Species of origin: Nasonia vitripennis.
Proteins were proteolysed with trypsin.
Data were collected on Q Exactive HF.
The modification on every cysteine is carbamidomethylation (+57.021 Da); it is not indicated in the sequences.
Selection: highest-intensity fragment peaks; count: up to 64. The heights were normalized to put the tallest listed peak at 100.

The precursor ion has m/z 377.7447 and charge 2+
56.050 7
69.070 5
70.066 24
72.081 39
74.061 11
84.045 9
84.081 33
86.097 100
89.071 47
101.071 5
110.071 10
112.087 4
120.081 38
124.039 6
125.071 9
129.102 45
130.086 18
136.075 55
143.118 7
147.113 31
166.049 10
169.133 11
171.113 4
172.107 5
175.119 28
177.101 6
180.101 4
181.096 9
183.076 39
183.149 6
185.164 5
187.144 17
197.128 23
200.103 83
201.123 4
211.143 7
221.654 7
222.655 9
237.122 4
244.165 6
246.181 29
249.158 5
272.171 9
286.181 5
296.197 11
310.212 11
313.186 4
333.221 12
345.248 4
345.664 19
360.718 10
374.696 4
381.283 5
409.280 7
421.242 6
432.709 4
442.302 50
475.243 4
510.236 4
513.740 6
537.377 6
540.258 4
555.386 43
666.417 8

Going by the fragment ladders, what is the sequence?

The neutral mass of the precursor (m/z 377.7447, 2+) is 753.475 Da.

y-ion ladder, read starting at the C-terminus, from H2O plus a proton (19.018):
y1 147.113: +128.095 = K
y2 246.181: +99.068 = V
y3 345.248: +99.067 = V
y4 442.302: +97.054 = P
y5 555.386: +113.084 = L/I
Whole peptide (MH+) minus the last y ion: 199.10 = possibly A + Q

Starting from a proton (1.007), the b series reads from the N-terminus:
b2 200.103: +199.096 = possibly A + Q
b3 313.186: +113.083 = L/I

So far the sequence reads {199.096}LPVVK, with masses in place of the unread parts. Any L could be I.

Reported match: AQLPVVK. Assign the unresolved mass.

AQ accounts for the 199.096 gap (calc. 199.096).
Peptide mass: 753.475 Da (calculated).

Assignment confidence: 99%
Matched peaks: y1 +K at 147.113, y2 +V at 246.181, y3 +V at 345.248, y4 +P at 442.302, y4²⁺ at 221.654, y5 +L at 555.386, b2 +AQ at 200.103, b3 +L at 313.186, y1-H2O at 129.102, y1-NH3 at 130.086, y6-NH3 at 666.417, b2-NH3 at 183.076, a2 at 172.107, PV-CO internal at 169.133, LP-CO internal at 183.149, PV internal at 197.128, LP internal at 211.143, PVV internal at 296.197, LPV internal at 310.212, LPVV internal at 409.280, imm(P) at 70.066, imm(V) at 72.081, imm(Q-NH3) at 84.045, imm(K-NH3) at 84.081, imm(L/I) at 86.097, imm(Q) at 101.071